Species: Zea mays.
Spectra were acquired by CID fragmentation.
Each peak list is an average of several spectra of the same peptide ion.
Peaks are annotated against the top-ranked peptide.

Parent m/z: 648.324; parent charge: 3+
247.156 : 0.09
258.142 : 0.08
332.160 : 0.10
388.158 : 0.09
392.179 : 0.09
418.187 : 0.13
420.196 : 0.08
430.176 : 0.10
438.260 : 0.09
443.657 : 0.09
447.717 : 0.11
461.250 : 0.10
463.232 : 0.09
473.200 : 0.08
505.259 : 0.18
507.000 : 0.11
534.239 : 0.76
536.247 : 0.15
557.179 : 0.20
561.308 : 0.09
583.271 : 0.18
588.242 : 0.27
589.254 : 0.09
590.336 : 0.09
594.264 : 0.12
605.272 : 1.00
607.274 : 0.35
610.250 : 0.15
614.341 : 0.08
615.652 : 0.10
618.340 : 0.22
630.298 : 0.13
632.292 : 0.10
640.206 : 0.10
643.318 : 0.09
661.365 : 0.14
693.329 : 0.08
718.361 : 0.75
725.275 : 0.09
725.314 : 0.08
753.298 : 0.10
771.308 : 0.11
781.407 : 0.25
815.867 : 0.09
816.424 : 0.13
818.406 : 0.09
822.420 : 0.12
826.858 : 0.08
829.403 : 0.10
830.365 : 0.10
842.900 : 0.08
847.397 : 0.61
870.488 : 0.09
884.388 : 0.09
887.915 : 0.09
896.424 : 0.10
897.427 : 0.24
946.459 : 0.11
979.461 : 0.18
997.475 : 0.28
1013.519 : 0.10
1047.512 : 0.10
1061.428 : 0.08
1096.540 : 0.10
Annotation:
y3 +MNR 420.20
y4 +N 534.24
y5 +A 605.27
y6 +L 718.36
y7 +E 847.40
y8 +V 946.46
y9 +T 1047.51
b5 618.34
b6 +Y 781.41
b7 +D 896.42
b8 +T 997.48
b9 +V 1096.54
y5-17 588.24
y7-17 830.37
b8-18 979.46
internal LYD 392.18
internal LLYD 505.26
internal YDYD 557.18
y5-17 isotope 589.25
Candidates, best first:
1. LLLYDYDTVELANMNR [high]
PTMs: none
Bond coverage: 9 of 15
Order not fixed by the main ion series: L1-D5, M14-R16